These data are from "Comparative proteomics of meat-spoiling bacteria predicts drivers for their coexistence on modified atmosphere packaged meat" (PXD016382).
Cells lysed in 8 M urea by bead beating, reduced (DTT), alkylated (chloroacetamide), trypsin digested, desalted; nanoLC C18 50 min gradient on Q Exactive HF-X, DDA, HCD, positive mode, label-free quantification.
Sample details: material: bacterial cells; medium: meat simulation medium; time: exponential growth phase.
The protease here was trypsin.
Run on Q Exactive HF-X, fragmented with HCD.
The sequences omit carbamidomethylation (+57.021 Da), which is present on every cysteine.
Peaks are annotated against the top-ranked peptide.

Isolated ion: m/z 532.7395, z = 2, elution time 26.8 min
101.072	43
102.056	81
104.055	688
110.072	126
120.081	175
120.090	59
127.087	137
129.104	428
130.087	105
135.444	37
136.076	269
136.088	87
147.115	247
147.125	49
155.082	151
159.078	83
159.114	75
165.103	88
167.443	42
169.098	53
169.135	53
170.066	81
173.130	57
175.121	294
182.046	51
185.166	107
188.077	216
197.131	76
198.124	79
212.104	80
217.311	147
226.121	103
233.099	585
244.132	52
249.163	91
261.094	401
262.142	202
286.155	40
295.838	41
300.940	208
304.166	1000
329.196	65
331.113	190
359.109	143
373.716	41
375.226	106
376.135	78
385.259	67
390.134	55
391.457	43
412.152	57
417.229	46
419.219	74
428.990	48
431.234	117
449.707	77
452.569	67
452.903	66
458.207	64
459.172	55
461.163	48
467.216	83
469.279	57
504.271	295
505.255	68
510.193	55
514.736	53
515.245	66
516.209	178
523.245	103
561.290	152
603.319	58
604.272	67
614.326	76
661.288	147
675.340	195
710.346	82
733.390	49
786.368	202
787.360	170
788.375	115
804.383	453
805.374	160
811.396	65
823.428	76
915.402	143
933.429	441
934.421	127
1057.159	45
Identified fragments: 104.055 is imm. M, 233.099 is a(2), 804.383 is y(7), 933.429 is y(8), 129.104 is y(1)-H2O, 261.094 is b(2), 504.271 is y(4), 147.115 is y(1), 786.368 is y(7)-H2O, 262.142 is y(2), 675.340 is y(6), 787.360 is y(7)-NH3, 561.290 is y(5), 915.402 is y(8)-H2O, 375.226 is y(3), 130.087 is y(1)-NH3, 467.216 is y(8)^2, 102.056 is imm. E, 458.207 is y(8)-H2O^2, 390.134 is b(3), 244.132 is y(2)-H2O
Proposed peptides:
1. MEENGELDK | 99%
Mods: none; Chemical formula: C42H69N11O19S; Calculated mass: 1063.4492 Da; Error: +14.3 ppm; Share of listed intensity explained: 42%; Bonds covered: 8 of 8; Observed mass: 1063.464 Da